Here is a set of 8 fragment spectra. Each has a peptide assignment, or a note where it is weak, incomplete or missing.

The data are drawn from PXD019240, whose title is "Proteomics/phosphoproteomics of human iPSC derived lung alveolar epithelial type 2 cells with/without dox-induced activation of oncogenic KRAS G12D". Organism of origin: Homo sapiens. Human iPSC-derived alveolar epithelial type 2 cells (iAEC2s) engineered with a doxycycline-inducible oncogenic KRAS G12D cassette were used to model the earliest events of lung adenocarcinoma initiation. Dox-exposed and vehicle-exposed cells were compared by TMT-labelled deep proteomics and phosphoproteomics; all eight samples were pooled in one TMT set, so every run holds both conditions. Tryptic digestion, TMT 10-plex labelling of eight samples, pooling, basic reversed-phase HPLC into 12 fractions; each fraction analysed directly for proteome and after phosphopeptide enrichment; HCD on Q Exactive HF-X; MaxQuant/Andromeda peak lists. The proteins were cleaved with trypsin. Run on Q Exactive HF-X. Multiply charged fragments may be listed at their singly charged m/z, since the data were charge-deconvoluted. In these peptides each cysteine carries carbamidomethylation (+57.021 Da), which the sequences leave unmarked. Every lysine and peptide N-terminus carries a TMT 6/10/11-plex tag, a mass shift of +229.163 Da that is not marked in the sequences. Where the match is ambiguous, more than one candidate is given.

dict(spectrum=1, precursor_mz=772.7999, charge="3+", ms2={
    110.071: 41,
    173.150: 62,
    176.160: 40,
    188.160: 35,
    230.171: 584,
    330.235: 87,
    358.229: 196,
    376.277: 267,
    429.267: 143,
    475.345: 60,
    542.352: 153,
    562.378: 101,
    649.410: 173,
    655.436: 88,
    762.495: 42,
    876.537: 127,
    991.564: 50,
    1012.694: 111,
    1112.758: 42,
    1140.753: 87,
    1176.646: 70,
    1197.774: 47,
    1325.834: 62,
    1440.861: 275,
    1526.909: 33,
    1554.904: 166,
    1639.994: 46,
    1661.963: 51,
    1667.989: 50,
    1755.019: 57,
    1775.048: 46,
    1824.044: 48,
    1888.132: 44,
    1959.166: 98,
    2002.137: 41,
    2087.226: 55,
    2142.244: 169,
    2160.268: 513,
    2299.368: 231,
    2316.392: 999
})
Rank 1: QALLKQGQDNLSSVK (99%)
Formula: C93[13C]12H181N24[15N]3O30; Theoretical neutral mass: 2315.3781 Da; Error: -0.1 ppm; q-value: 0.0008; From protein: Endoplasmic reticulum resident protein 29 (ERP29, P30040); Residues: 178-192; Residues whose order the peaks leave open: none
Fragment matches: tag ion 230.171 | a1 330.235 | b1 358.229 | y1 376.277 | b2 429.267 | y2 475.345 | b3 542.352 | y3 562.378 | y4 649.410 | b4 655.436 | y5 762.495 | y6 876.537 | y7 991.564 | b5 1012.694 | a6 1112.758 | b6 1140.753 | y9 1176.646 | b7 1197.774 | b8 1325.834 | b9 1440.861 | a10 1526.909 | b10 1554.904 | a11 1639.994 | y11 1661.963 | b11 1667.989 | b12 1755.019 | y12 1775.048 | b13-H2O 1824.044 | y13 1888.132 | y14 1959.166 | prec 2316.392

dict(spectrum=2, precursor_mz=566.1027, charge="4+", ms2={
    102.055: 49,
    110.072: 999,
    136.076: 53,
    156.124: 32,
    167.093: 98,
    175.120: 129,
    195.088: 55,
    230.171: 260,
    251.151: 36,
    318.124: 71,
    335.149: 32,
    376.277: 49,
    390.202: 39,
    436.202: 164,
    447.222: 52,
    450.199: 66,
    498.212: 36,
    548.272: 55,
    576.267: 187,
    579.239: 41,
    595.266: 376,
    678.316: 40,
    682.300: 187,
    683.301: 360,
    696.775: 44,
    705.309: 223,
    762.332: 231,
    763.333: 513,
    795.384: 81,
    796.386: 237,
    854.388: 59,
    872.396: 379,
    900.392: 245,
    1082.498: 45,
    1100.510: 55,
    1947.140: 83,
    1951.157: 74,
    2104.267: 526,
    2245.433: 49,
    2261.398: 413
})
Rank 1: SLQNAQKHYKK (60%)
Fragment matches: Imm-H 110.072 | Imm-Y 136.076 | tag ion 230.171 | y1 376.277 | prec 2261.398

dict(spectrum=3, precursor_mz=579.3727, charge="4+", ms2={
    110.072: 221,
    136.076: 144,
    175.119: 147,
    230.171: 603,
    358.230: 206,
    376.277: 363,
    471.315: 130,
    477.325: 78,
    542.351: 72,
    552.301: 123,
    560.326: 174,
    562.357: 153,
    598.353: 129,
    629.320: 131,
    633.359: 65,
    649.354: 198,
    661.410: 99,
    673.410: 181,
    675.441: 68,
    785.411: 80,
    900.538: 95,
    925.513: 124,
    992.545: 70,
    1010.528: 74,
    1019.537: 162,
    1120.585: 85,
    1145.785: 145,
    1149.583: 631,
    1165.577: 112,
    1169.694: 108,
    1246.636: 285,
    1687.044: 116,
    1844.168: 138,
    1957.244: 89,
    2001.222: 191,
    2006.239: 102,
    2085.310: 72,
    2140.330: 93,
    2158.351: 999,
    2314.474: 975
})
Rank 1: QLPEKDKLIWK (99%)
Formula: C98[13C]16H188N20[15N]4O25; Theoretical neutral mass: 2313.4596 Da; Error: +0.9 ppm; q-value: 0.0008; From protein: HMG domain-containing protein 4 (HMGXB4, Q9UGU5); Residues: 447-457; Residues whose order the peaks leave open: P3-D6, K7-L8
Fragment matches: tag ion 230.171 | b1 358.230 | y1 376.277 | b2 471.315 | y2 562.357 | y3 675.441 | y5 1145.785 | b6 1169.694 | y9 1844.168 | y10 1957.244 | prec 2314.474

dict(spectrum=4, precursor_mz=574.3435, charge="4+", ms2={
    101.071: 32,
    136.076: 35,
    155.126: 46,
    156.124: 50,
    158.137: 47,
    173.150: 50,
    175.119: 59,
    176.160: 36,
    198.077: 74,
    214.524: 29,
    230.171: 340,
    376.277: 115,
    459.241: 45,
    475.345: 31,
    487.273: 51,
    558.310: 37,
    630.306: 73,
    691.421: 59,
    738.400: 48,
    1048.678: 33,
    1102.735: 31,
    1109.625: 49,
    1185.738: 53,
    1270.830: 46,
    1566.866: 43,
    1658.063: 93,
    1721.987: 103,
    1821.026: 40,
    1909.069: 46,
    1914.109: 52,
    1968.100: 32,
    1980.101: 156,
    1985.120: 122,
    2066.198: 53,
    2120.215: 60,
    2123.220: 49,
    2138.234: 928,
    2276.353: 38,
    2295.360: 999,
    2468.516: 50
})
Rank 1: TEKYEHKSEVK (90%)
Formula: C92[13C]16H176N20[15N]4O29; Theoretical neutral mass: 2293.3453 Da; Error: -0.2 ppm; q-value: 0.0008; From protein: Nucleolar protein 58 (NOP58, Q9Y2X3); Residues: 416-426; Residues whose order the peaks leave open: T1-E5, S8-E9
Fragment matches: Imm-Y 136.076 | tag ion 230.171 | y1 376.277 | y2 475.345 | y4 691.421 | y5 1048.678 | b5 1109.625 | y6 1185.738

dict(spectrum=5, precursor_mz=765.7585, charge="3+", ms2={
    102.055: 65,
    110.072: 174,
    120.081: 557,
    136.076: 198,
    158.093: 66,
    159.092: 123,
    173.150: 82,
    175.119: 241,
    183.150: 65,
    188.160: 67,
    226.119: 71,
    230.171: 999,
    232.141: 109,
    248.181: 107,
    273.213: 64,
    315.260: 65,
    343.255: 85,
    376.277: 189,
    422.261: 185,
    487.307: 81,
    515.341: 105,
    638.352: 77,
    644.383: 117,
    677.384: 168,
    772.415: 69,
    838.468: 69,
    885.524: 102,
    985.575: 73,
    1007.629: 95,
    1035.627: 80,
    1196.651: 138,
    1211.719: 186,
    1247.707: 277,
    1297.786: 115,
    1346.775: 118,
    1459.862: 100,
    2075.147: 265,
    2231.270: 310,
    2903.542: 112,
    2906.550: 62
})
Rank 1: M(+15.99)YKTTPDVIFVFGFR (60%)
Fragment matches: Imm-F 120.081 | Imm-Y 136.076 | y1-NH3 158.093 | y1 175.119 | tag ion 230.171 | y6 772.415 | b5-CH4SO 1035.627 | y10 1196.651 | b7-CH4SO 1247.707 | b8-CH4SO 1346.775 | b9-CH4SO 1459.862

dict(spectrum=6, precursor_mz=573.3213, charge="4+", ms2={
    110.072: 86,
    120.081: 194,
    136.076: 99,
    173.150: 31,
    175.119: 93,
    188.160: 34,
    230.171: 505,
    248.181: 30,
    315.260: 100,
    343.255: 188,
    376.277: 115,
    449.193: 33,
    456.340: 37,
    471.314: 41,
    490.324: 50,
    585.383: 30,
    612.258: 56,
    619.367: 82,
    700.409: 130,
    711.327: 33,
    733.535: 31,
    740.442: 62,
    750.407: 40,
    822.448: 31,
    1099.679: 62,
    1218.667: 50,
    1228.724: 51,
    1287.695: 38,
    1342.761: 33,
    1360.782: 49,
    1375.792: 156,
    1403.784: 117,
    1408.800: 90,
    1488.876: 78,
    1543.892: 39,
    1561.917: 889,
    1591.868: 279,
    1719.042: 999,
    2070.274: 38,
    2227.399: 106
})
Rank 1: LLEDFRNNRYPNLQLR (90%)
Formula: C99[13C]4H165N30[15N]O28; Theoretical neutral mass: 2289.2545 Da; Error: +0.7 ppm; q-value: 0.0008; From protein: Pumilio homolog 1 (PUM1, Q14671); Residues: 832-847; Residues whose order the peaks leave open: F5-R6, N7-Y10, P11-L15
Fragment matches: Imm-F 120.081 | Imm-Y 136.076 | y1 175.119 | tag ion 230.171 | a1 315.260 | b1 343.255 | b2 456.340 | b3 585.383 | b4 700.409 | y6 740.442 | y10 1287.695

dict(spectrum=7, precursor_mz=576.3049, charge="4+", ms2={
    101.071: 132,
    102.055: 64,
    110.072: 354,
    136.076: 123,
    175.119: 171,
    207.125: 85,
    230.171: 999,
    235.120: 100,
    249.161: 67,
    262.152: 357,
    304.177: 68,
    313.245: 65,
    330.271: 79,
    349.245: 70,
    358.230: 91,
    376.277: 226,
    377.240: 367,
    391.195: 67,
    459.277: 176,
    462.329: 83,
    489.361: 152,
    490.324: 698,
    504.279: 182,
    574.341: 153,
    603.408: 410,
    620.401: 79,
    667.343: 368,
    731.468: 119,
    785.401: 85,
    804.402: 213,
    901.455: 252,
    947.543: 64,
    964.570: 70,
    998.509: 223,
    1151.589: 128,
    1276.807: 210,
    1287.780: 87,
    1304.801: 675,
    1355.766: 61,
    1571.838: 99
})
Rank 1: QTPNDLTGEHSCIMLK (90%)
Formula: C92[13C]8H166N24[15N]2O31S2; Theoretical neutral mass: 2301.1863 Da; Error: +1.8 ppm; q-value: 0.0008; From protein: RNA cytidine acetyltransferase (NAT10, Q9H0A0); Residues: 735-750; Residues whose order the peaks leave open: P3-D5, L6-I13
Fragment matches: Imm-Q 101.071 | Imm-E 102.055 | Imm-H 110.072 | tag ion 230.171 | b1 358.230 | y1 376.277 | b2 459.277 | y2 489.361 | y3 620.401 | b5 785.401

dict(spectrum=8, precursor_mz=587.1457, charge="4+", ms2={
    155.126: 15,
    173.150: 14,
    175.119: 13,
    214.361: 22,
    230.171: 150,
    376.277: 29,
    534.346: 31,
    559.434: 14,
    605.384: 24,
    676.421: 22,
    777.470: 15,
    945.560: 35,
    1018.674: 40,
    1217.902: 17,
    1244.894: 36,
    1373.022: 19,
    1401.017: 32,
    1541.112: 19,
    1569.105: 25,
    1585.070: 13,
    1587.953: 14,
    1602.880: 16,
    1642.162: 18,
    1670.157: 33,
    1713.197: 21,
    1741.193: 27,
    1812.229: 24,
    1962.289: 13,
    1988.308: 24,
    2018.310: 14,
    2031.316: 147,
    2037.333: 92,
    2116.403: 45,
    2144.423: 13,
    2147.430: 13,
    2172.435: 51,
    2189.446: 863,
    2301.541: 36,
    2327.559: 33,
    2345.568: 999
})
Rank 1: KVKKPATAAGTK (90%)
Formula: C93[13C]20H198N21[15N]5O25; Theoretical neutral mass: 2344.5544 Da; Error: -0.3 ppm; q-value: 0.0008; From protein: Histone H1.3 (H1-3, P16402); Residues: 158-169; Residues whose order the peaks leave open: K1-K4, P5-A6, G10-T11
Fragment matches: tag ion 230.171 | y1 376.277 | y3 534.346 | a1 559.434 | y4 605.384 | y5 676.421 | y6 777.470 | y8 945.560 | a4 1373.022 | b4 1401.017 | a6 1541.112 | b6 1569.105 | a7 1642.162 | b7 1670.157 | a8 1713.197 | b8 1741.193 | b9 1812.229 | prec 2345.568